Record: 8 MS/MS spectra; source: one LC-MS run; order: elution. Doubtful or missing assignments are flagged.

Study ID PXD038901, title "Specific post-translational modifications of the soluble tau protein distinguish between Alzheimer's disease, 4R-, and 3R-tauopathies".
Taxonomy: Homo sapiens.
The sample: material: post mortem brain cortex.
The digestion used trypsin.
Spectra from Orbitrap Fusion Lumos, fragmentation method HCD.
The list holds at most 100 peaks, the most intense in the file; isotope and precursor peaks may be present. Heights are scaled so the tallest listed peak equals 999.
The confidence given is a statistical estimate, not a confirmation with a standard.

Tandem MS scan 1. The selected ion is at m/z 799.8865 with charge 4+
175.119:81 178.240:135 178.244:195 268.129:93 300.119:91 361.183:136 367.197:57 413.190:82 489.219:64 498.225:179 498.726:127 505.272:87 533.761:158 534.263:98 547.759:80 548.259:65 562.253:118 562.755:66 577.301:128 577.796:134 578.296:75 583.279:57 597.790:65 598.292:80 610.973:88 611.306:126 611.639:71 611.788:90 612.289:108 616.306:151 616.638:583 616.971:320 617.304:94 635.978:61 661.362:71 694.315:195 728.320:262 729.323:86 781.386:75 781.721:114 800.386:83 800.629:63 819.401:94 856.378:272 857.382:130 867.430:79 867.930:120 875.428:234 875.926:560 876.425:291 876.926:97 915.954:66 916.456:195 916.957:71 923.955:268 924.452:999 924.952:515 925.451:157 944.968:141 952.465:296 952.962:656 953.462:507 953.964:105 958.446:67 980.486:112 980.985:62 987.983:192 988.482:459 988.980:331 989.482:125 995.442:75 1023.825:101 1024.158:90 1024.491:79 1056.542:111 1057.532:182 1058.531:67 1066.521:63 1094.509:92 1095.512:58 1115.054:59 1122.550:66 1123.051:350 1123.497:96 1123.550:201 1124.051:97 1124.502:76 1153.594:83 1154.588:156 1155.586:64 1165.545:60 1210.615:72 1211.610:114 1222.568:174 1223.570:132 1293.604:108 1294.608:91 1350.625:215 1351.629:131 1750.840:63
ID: no reliable match

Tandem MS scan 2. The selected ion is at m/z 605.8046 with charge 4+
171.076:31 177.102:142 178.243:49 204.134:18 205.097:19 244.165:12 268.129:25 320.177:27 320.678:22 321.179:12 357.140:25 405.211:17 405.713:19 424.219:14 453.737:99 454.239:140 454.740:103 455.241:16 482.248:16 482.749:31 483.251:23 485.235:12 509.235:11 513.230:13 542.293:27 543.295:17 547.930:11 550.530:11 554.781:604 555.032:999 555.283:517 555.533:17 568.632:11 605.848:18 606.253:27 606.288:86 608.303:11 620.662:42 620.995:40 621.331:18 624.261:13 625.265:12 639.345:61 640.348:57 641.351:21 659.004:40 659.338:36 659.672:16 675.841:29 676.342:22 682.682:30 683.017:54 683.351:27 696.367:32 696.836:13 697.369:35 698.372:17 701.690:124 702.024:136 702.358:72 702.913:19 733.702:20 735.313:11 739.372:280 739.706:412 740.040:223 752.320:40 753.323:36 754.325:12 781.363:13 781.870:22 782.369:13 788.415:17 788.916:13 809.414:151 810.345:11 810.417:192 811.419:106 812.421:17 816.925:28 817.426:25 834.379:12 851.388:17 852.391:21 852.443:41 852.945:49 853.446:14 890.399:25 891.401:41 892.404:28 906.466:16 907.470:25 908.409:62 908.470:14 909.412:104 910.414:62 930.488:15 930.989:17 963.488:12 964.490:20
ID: GFP[Oxidation]GADGVAGPKGPAGERGSP[Oxidation]GPAGPK
ID confidence: 0.45
Other contenders: GFP[Oxidation]GADGVAGPKGPAGERGSPGP[Oxidation]AGPK - 0.30
These differ only in where the modification sits.
Assigned peaks (first sequence):
  177.102 a2
  205.097 b2
  244.165 y2
  268.129 int. P[Oxidation]GP
  320.177 y7(2+)
  320.678 y7(2+) isotope
  321.179 y7(2+) 2nd isotope
  357.140 int. P[Oxidation]GAD
  513.230 int. P[Oxidation]GADGV
  554.781 y25(4+)
  555.032 y25(4+) isotope
  555.283 y25(4+) 2nd isotope
  555.533 y25(4+) 3rd isotope
  568.632 y19(3+)
  620.662 y21(3+)
  620.995 y21(3+) isotope
  621.331 y21(3+) 2nd isotope
  639.345 y7
  659.004 y22(3+)
  659.338 y22(3+) isotope
  659.672 y22(3+) 2nd isotope
  675.841 y15(2+)
  676.342 y15(2+) isotope
  682.682 y23(3+)
  683.017 y23(3+) isotope
  683.351 y23(3+) 2nd isotope
  701.690 y24(3+)
  702.024 y24(3+) isotope
  702.358 y24(3+) 2nd isotope
  739.372 y25(3+)
  739.706 y25(3+) isotope
  740.040 y25(3+) 2nd isotope
  788.415 y17(2+)
  788.916 y17(2+) isotope
  816.925 y18(2+)
  817.426 y18(2+) isotope
  852.443 y19(2+)
  852.945 y19(2+) isotope
  853.446 y19(2+) 2nd isotope
  930.488 y21(2+)
  930.989 y21(2+) isotope

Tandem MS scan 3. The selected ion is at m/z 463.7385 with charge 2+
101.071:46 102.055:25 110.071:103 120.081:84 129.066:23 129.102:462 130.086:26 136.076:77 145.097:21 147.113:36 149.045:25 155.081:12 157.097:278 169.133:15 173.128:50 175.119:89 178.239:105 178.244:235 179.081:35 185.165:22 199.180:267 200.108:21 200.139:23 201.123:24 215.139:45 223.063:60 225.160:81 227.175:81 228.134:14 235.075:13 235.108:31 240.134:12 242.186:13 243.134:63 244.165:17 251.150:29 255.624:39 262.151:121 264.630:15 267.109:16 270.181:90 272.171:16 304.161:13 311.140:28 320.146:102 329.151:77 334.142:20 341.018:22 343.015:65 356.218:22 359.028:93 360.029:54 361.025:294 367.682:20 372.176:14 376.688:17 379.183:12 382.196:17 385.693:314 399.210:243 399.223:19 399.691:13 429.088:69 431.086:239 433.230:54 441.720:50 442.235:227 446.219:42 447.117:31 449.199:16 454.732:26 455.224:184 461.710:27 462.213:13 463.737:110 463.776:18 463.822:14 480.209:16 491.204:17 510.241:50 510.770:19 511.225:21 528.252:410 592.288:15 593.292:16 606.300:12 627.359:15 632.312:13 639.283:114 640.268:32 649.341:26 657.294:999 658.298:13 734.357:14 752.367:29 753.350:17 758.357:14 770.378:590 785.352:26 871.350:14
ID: [Carbamyl]-LLEEHSR
ID confidence: 0.85
Other contenders: none in contention
Assigned peaks:
  102.055 imm(E)
  110.071 imm(H)
  129.102 a1
  157.097 b1
  175.119 y1
  215.139 int. LE-CO
  242.186 a2
  243.134 int. LE
  255.624 y4-H2O(2+)
  262.151 y2
  264.630 y4(2+)
  267.109 int. EH
  270.181 b2
  320.146 y5-H2O(2+)
  329.151 y5(2+)
  372.176 int. LEE
  385.693 y6(2+)
  399.210 y3
  399.223 b3
  454.732 p-H2O(2+)
  455.224 p-NH3(2+)
  463.737 p(2+)
  510.241 y4-H2O
  511.225 y4-NH3
  528.252 y4
  639.283 y5-H2O
  640.268 y5-NH3
  657.294 y5
  658.298 y5 isotope
  753.350 y6-NH3
  770.378 y6

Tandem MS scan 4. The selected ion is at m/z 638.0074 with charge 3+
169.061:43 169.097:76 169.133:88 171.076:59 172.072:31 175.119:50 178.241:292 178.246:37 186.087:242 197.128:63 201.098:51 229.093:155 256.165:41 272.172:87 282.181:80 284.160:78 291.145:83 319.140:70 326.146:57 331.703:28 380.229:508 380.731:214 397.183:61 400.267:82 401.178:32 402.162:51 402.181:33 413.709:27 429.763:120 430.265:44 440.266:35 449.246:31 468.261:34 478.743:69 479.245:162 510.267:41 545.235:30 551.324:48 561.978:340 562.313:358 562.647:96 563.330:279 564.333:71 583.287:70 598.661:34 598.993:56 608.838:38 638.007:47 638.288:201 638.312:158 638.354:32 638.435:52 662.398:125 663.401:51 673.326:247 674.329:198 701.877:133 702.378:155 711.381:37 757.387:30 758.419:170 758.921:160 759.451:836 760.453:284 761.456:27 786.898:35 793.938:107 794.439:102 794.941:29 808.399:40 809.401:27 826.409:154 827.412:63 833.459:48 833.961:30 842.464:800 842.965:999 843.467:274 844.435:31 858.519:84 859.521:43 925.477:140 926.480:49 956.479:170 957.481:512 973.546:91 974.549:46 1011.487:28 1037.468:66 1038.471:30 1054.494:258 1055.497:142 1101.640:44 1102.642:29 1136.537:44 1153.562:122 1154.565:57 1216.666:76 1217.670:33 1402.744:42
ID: [Carbamyl]-GQPALWDKDVPVYKPR
ID confidence: 0.80
Other contenders: none in contention
Assigned peaks:
  169.097 int. PA
  169.133 int. VP-CO
  175.119 y1
  197.128 int. VP
  201.098 a2
  229.093 b2
  272.172 y2
  282.181 int. PAL
  326.146 b3
  331.703 y5(2+)
  380.229 y6(2+)
  380.731 y6(2+) isotope
  397.183 b4
  400.267 y3
  429.763 y7(2+)
  430.265 y7(2+) isotope
  468.261 int. PALW
  510.267 b5
  545.235 int. WDKD
  551.324 y9(2+)
  561.978 y14(3+)
  562.313 y14(3+) isotope
  562.647 y14(3+) 2nd isotope
  563.330 y4
  564.333 y4 isotope
  583.287 int. PALWD
  608.838 y10(2+)
  638.007 p(3+)
  662.398 y5
  663.401 y5 isotope
  701.877 y11(2+)
  702.378 y11(2+) isotope
  711.381 int. PALWDK
  758.419 y12(2+)
  758.921 y12(2+) isotope
  759.451 y6
  760.453 y6 isotope
  761.456 y6 2nd isotope
  793.938 y13(2+)
  794.439 y13(2+) isotope
  794.941 y13(2+) 2nd isotope
  833.459 y14-H2O(2+)
  833.961 y14-H2O(2+) isotope
  842.464 y14(2+)
  842.965 y14(2+) isotope
  843.467 y14(2+) 2nd isotope
  858.519 y7
  859.521 y7 isotope
  973.546 y8
  974.549 y8 isotope
  1037.468 b9-NH3
  1038.471 b9-NH3 isotope
  1054.494 b9
  1055.497 b9 isotope
  1101.640 y9
  1102.642 y9 isotope
  1136.537 b10-NH3
  1153.562 b10
  1154.565 b10 isotope
  1216.666 y10
  1217.670 y10 isotope
  1402.744 y11

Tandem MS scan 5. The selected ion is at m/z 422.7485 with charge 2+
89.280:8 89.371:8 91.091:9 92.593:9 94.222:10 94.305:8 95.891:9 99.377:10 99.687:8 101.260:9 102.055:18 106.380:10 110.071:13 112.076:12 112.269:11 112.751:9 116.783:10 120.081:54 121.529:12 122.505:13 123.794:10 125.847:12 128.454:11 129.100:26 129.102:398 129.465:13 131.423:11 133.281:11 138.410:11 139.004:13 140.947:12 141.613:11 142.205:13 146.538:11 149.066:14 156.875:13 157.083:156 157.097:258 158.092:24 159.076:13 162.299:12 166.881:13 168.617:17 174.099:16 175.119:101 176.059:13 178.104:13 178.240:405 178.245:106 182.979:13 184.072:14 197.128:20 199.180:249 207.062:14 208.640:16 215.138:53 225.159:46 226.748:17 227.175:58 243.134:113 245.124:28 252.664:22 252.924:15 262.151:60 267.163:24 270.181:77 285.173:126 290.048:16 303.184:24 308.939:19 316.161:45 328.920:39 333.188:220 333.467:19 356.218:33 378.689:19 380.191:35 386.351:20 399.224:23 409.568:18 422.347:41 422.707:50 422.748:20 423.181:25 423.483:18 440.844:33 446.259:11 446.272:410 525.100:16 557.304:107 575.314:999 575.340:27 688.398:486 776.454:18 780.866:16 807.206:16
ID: [Carbamyl]-LIEIASR
ID confidence: 0.90
Other contenders: none in contention
Assigned peaks:
  102.055 imm(E)
  129.102 a1
  157.097 b1
  158.092 y1-NH3
  159.076 int. AS
  175.119 y1
  215.138 int. IE-CO
  243.134 int. IE
  245.124 y2-NH3
  262.151 y2
  270.181 b2
  316.161 y3-NH3
  333.188 y3
  356.218 int. IEI
  399.224 b3
  422.748 p(2+)
  446.272 y4
  557.304 y5-H2O
  575.314 y5
  688.398 y6

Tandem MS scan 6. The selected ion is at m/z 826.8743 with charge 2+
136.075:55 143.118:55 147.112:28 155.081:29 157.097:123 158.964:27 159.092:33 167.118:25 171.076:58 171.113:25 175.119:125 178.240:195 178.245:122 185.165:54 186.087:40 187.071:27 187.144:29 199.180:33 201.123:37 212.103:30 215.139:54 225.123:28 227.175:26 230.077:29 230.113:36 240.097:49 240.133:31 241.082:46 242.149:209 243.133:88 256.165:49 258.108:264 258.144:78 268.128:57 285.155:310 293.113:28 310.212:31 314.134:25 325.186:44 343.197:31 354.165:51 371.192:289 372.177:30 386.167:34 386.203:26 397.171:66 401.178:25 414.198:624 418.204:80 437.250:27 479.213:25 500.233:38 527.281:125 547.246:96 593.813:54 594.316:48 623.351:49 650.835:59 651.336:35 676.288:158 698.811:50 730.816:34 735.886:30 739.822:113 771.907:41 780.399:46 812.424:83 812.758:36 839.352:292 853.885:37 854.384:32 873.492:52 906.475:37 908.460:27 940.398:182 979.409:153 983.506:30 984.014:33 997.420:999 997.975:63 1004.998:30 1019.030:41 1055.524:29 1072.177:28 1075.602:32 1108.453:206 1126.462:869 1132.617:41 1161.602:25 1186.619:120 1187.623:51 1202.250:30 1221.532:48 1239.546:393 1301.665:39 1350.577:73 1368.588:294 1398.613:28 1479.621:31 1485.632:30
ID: [Carbamyl]-LQELEGTYEENER
ID confidence: 0.90
Other contenders: none in contention
Assigned peaks:
  136.075 imm(Y)
  157.097 b1
  175.119 y1
  187.071 int. EG
  215.139 int. EL-CO
  225.123 int. EL-H2O
  230.113 int. QE-CO
  240.097 int. QE-H2O
  243.133 int. EL
  258.108 int. QE
  268.128 b2-NH3
  285.155 b2
  293.113 int. YE
  354.165 int. ELE-H2O
  371.192 int. QEL
  372.177 int. ELE
  386.203 a3
  397.171 b3-NH3
  401.178 y3-NH3
  414.198 b3
  418.204 y3
  500.233 int. QELE
  527.281 b4
  547.246 y4
  676.288 y5
  739.822 y12-H2O(2+)
  839.352 y6
  940.398 y7
  979.409 y8-H2O
  997.420 y8
  1108.453 y9-H2O
  1126.462 y9
  1221.532 y10-H2O
  1239.546 y10
  1350.577 y11-H2O
  1368.588 y11
  1479.621 y12-NH3

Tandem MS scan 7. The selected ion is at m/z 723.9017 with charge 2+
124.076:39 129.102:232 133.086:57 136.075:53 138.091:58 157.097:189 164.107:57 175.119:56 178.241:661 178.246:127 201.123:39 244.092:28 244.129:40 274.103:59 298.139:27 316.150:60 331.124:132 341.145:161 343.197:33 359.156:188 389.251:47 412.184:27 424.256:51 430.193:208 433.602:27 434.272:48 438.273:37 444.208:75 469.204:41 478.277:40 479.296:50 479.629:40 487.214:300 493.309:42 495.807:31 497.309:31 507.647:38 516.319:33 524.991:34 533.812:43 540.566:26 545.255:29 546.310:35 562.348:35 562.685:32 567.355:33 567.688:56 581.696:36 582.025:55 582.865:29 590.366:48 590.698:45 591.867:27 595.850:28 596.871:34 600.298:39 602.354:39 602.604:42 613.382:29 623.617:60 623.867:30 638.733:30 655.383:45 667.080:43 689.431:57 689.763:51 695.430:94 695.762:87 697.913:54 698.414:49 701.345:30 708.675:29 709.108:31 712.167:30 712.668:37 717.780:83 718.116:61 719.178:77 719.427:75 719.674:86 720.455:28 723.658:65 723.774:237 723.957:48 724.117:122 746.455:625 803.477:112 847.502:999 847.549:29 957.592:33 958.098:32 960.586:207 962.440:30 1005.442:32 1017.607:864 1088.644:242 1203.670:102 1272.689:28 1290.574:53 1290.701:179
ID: [Carbamyl]-LSDAGITPLFLTR
ID confidence: 0.85
Other contenders: none in contention
Assigned peaks:
  129.102 a1
  157.097 b1
  175.119 y1
  244.092 int. DAG
  244.129 b2
  274.103 int. SDA
  331.124 int. SDAG
  341.145 b3-H2O
  343.197 int. AGIT
  359.156 b3
  389.251 y3
  412.184 b4-H2O
  424.256 y7(2+)
  430.193 b4
  469.204 b5-H2O
  487.214 b5
  600.298 b6
  701.345 b7
  746.455 y6
  847.502 y7
  960.586 y8
  1017.607 y9
  1088.644 y10
  1203.670 y11
  1272.689 b12
  1290.701 y12

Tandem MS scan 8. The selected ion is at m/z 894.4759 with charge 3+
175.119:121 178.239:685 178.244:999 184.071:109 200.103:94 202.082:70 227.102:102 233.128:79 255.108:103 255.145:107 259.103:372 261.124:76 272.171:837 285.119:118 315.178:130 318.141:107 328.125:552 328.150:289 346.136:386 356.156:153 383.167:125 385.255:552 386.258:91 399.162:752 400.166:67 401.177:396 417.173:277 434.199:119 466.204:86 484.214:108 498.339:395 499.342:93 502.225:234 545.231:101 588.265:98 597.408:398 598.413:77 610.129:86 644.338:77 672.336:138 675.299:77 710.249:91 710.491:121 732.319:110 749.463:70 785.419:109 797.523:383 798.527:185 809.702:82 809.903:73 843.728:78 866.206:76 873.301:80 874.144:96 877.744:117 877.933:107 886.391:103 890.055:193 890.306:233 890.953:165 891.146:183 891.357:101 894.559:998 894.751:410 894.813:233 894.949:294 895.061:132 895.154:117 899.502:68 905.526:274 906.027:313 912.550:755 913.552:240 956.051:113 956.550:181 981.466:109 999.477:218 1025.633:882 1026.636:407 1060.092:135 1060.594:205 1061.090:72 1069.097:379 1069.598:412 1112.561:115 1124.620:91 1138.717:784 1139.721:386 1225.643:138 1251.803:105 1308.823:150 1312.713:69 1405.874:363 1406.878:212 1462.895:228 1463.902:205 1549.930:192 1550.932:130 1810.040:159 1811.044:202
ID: [Carbamyl]-TGGSAQPETPYSGPGLLIDSLVLLPR
ID confidence: 0.90
Other contenders: none in contention
Assigned peaks:
  175.119 y1
  184.071 b2-H2O
  200.103 int. AQ
  202.082 b2
  227.102 int. PE
  233.128 int. PY-CO
  255.145 y2-NH3
  259.103 b3
  261.124 int. PY
  272.171 y2
  318.141 a4
  328.125 b4-H2O
  328.150 int. PET
  346.136 b4
  385.255 y3
  386.258 y3 isotope
  399.162 b5-H2O
  400.166 b5-H2O isotope
  417.173 b5
  498.339 y4
  499.342 y4 isotope
  502.225 int. PYSGP
  545.231 b6
  588.265 int. PETPY
  597.408 y5
  598.413 y5 isotope
  675.299 int. PETPYS
  710.491 y6
  797.523 y7
  798.527 y7 isotope
  905.526 y17(2+)
  906.027 y17(2+) isotope
  912.550 y8
  913.552 y8 isotope
  956.051 y18(2+)
  956.550 y18(2+) isotope
  1025.633 y9
  1026.636 y9 isotope
  1060.092 y20-H2O(2+)
  1060.594 y20-NH3(2+)
  1061.090 y20-NH3(2+) isotope
  1069.097 y20(2+)
  1069.598 y20(2+) isotope
  1124.620 y21-NH3(2+)
  1138.717 y10
  1139.721 y10 isotope
  1251.803 y11
  1308.823 y12
  1405.874 y13
  1406.878 y13 isotope
  1462.895 y14
  1463.902 y14 isotope
  1549.930 y15
  1550.932 y15 isotope
  1810.040 y17
  1811.044 y17 isotope